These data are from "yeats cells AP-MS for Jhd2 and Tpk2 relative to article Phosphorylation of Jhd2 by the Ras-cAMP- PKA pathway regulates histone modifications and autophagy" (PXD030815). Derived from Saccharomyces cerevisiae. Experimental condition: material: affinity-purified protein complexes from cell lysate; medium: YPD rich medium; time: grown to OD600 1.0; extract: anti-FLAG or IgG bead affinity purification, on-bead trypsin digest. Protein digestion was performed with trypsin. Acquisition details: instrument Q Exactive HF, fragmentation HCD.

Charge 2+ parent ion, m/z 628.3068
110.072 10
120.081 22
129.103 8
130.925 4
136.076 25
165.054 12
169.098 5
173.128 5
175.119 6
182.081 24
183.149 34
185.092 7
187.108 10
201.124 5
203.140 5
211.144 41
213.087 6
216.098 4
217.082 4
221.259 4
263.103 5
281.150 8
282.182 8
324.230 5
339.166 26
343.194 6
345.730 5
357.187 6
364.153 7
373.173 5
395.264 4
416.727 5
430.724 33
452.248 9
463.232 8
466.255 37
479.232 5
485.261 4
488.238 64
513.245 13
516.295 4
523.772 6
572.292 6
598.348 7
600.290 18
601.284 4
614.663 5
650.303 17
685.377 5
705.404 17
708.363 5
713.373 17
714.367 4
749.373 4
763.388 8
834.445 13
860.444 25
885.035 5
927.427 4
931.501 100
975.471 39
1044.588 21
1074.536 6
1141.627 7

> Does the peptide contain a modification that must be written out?
No, none to report.

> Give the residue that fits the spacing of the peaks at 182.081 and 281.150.
The spacing of 99.069 matches valine (V), whose residue mass is 99.068.

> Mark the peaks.
110.072 Imm-H, 120.081 Imm-F, 136.076 Imm-Y, 182.081 y1, 185.092 a2, 213.087 b2, 281.150 y2, 357.187 b6^2, 430.724 b7^2, 463.232 b4, 479.232 b8-18^2, 485.261 internal-PIHH, 488.238 b8^2, 513.245 internal-HLFD, 572.292 a5, 598.348 internal-PIHHL, 600.290 b5, 685.377 a6, 713.373 b6, 860.444 b7, 975.471 b8, 1074.536 b9

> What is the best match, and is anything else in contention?
DPIHHLFDVY (confidence 0.99)

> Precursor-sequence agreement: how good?
The mass error is -3.4 ppm, as the calculated m/z is 628.3089.

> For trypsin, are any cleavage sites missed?
None were missed.